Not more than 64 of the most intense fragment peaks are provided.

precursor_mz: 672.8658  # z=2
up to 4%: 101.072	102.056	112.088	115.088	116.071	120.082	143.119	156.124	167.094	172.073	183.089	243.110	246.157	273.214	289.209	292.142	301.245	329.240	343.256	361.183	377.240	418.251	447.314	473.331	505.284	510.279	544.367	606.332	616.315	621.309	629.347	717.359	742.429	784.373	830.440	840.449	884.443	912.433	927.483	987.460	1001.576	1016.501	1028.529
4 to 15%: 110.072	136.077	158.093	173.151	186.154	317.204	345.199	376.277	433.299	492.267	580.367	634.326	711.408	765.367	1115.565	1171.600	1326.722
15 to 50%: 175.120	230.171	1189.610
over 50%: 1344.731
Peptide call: (+229.16)-VNGELLEADR 0.90
Modifications: a TMT 6/10/11-plex tag on the N-terminus
Chemical formula: C54[13C]4H98N15[15N]O20
Precursor error: -5.7 ppm
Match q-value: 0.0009
From protein: Dihydrolipoamide dehydrogenase (E3) (H16_B1765, Q0K0C7)
Residues: 126-135
Taxon: Cupriavidus necator
Annotated peaks: precursor (1344.731); intact tag (230.171); y1 (175.120); y1-NH3 (158.093); b5 (742.429); immonium R-NH3 (112.088); b4 (629.347); immonium E (102.056); y9 (1016.501); a1 (301.245); y8-H2O (884.443); y3 (361.183); b1 (329.240)

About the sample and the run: Origin (species): Cupriavidus necator H16. Sample conditions: strain: H16; material: cells. Peptides were generated by digestion with trypsin. These spectra were measured on Q Exactive. Peaks come from MaxQuant's processed lists, in which most multiply charged fragments are given as 1+.